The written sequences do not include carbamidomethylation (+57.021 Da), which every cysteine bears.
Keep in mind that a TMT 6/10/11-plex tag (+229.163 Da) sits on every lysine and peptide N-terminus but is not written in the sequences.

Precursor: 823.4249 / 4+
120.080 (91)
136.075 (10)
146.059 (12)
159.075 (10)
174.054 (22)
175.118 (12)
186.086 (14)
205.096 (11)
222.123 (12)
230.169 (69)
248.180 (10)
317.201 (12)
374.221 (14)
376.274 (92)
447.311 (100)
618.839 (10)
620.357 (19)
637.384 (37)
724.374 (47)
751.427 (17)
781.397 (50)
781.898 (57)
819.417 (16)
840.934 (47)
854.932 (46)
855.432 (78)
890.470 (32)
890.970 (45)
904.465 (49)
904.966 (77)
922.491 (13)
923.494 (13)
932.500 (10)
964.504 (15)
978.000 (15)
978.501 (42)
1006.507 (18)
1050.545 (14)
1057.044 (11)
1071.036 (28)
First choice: SGPYGQIFRPDNFVFGQTGAGNNW(kyn)AK - strong, 90%
Theoretical neutral mass: 3289.6674 Da | Protein match: Tubulin beta-1/beta-2 chain (TUBB1, P04690) | Residues: 78-103 | Neutral mass: 3289.670 Da | Order taken from the database: P3-Q6, F8-D11, Q17-T18, G19-A20, G21-N22
Ion assignments:
120.080	Imm-F
136.075	Imm-Y
159.075	internal-TG
186.086	internal-GQ
205.096	internal-FG
230.169	tag ion
317.201	b1
374.221	b2
376.274	y1
447.311	y2
620.357	y3-NH3
637.384	y3
724.374	b11 2+
751.427	y4
781.397	b12 2+
781.898	b12 2+ iso1
819.417	b6
854.932	b13 2+
855.432	b13 2+ iso1
904.465	b14 2+
904.966	b14 2+ iso1
922.491	y6
923.494	y6 iso1
932.500	b7
978.000	b15 2+
1006.507	b16 2+
1050.545	y8

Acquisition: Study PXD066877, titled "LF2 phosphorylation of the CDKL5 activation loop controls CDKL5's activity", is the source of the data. Derived from Chlamydomonas reinhardtii. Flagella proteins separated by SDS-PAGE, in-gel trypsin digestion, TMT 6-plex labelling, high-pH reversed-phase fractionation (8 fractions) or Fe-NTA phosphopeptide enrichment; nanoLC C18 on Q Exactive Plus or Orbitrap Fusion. Sample conditions: method: TMT 6-plex, Q Exactive Plus. Proteins were subjected to digestion with trypsin. The fragmentation method was HCD.